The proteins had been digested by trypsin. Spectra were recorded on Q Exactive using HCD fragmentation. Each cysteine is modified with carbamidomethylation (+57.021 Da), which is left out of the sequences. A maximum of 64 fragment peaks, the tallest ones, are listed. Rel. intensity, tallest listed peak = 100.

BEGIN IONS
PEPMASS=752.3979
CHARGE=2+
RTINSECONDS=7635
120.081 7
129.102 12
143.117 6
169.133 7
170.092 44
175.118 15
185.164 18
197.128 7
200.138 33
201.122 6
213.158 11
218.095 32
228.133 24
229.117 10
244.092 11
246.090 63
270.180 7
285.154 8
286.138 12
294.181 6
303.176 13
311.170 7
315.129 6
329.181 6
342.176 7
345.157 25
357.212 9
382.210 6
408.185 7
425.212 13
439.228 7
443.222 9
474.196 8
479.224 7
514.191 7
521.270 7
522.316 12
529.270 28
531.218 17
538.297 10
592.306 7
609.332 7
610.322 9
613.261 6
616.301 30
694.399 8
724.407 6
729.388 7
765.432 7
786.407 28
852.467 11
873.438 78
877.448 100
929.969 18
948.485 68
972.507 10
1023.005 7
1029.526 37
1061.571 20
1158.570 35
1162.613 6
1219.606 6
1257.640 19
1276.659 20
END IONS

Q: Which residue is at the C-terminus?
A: It is arginine (R).

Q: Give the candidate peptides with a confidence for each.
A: NLGGTIAPTGGYVAGR
How sure: 99%

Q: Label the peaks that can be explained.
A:
y1 +R 175.12
y3 +AG 303.18
y9 877.45
y9++ 439.23
y10 +A 948.49
y11 +I 1061.57
y12 +T 1162.61
y13++ +G 610.32
y14 +G 1276.66
b2 +NL 228.13
b3 +G 285.15
b4 +G 342.18
b5 +T 443.22
b5-H2O 425.21
b6-H2O 538.30
b7-H2O 609.33
a2 200.14
int. LGGT 329.18

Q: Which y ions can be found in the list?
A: y1, y3, y9, y10, y11, y12, y13 and y14.

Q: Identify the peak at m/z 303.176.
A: The peak at m/z 303.176 is the ion y3, which here means the last 3 residues (AGR), charge 1+.

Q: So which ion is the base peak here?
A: m/z: 877.448 | Ion: y9 | Description: the last 9 residues (PTGGYVAGR), charge 1+

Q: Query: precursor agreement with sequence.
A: The calculated m/z is 752.3993, so the error is -1.9 ppm.